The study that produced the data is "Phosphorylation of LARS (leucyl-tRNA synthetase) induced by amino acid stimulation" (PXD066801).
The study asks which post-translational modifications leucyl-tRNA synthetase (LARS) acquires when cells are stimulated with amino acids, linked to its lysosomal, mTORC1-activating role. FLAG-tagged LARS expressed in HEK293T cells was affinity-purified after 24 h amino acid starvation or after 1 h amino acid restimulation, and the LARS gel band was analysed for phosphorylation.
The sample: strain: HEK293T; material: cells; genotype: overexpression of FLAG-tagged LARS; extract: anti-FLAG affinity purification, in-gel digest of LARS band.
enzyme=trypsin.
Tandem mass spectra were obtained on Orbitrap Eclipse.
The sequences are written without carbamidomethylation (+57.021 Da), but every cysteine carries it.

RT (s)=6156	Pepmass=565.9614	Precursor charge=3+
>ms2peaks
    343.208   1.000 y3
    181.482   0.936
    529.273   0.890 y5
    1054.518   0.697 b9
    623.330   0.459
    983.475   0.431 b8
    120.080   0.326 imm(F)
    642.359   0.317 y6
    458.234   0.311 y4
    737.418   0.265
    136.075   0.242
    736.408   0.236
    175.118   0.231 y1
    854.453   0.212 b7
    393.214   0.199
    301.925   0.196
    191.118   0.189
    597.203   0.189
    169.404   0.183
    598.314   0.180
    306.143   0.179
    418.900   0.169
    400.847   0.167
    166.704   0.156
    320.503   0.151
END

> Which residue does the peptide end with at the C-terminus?
Arginine, i.e. R.

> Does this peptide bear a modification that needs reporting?
Nope.

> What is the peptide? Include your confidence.
FIDHLLDEALADPAR (99%)

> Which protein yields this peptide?
Xaa-Pro dipeptidase (PEPD, P12955), residues 417 to 431.

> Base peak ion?
It is y3 at m/z 343.208: the last 3 residues (PAR), charge 1+.

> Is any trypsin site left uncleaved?
Missed sites: 0.

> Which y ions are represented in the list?
y1, y3, y4, y5 and y6.